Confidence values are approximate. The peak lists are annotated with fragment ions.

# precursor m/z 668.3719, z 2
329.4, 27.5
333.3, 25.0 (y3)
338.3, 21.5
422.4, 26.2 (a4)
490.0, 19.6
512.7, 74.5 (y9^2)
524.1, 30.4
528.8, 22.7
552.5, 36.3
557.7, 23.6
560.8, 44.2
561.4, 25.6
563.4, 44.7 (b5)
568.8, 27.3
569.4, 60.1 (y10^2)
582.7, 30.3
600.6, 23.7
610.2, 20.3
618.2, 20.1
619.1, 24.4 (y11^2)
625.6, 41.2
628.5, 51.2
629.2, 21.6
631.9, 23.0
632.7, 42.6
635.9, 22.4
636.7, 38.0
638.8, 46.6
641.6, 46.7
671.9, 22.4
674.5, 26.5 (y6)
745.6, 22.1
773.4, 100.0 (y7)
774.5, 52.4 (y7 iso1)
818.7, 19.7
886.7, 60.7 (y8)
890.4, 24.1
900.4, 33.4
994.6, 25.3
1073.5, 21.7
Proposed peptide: VVNHLVNNIGEK [confident]
Mods: none; Chemical formula: C58H98N18O18; Intensity explained: 36%; Order taken from the database: N7-I9, G10-K12

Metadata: The study identifies the proteins forming slime-secreting nozzle structures in gliding myxobacteria and cyanobacteria. Nozzle-enriched fractions from cell envelopes of Myxococcus xanthus and several filamentous cyanobacteria were purified by density gradients and analysed by mass spectrometry to identify PilQ/GspD family secretins. Sample details: organism: Microcoleus autumnalis (Phormidium autumnale); material: cell envelope. Digestion: trypsin. MS instrument: LTQ Orbitrap Elite | fragmentation: CID. Fragment tolerance: 0.5 m/z.